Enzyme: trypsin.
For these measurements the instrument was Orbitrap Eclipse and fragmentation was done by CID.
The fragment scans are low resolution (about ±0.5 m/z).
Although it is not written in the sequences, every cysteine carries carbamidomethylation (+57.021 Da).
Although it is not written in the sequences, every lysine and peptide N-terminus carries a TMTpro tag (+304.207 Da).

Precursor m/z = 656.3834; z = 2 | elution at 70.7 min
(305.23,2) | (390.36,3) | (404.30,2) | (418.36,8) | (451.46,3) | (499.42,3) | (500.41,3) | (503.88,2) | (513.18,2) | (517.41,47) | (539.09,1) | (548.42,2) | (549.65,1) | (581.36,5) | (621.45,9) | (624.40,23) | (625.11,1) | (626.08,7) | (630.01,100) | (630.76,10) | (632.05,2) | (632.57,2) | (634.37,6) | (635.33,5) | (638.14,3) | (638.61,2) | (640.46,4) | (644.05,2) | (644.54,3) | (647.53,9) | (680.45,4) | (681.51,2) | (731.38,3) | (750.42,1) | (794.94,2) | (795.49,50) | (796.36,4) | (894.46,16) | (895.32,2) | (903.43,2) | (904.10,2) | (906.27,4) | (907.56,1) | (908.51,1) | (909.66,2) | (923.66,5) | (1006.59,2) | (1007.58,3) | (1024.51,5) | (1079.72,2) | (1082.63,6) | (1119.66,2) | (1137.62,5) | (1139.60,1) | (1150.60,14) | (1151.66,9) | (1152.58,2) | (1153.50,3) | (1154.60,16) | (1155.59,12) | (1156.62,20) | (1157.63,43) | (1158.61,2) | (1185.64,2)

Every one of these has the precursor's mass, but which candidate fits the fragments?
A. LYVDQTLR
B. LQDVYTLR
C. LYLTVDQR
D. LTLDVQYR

A
Matched fragment ions of the b and y series: 11 for A, 5 for B, 7 for C and 5 for D.

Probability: 99%
Marked peaks:
517.41,y4+
731.38,y6+ +VD
894.46,y7+ +Y
418.36,b1+ +L
581.36,b2+ +Y
680.45,b3+ +V
795.49,b4+ +D
923.66,b5+ +Q
1024.51,b6+ +T
1137.62,b7+ +L
499.42,y4-H2O+
1006.59,b6-H2O+
1007.58,b6-NH3+
1119.66,b7-H2O+
390.36,a1+
647.53,prec-H2O++
681.51,b3+ iso1
796.36,b4+ iso1
895.32,y7+ iso1